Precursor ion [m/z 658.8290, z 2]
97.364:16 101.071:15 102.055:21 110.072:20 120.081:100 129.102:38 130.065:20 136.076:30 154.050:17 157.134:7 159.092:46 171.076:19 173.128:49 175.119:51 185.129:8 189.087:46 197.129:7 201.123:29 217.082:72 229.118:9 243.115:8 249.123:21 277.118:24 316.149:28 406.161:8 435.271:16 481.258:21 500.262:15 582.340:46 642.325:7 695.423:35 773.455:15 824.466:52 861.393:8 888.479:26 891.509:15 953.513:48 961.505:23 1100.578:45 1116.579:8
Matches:
  SEFEEIFFLR | high
Modified residues: none
Molecular formula: C63H89N13O18
Calculated monoisotopic mass: 1315.6449 Da
Mass error: -1.1 ppm
Explained intensity: 54%
Backbone bonds with an ion: 7 of 9
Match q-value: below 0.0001
Species: Paracoccus denitrificans
Precursor neutral mass: 1315.643 Da
Labelled peaks:
175.12: y1
435.27: y3
582.34: y4
695.42: y5
824.47: y6
953.51: y7
1100.58: y8
217.08: b2
189.09: a2
249.12: internal-EF-CO
277.12: internal-EF
406.16: internal-EFE
102.06: imm. E
120.08: imm. F

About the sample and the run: The origin of the sample is Paracoccus denitrificans SD1. Conditions of this sample: material: cells. Digestion was done with trypsin. The spectra come from Orbitrap Exploris 480, and fragmentation was by HCD.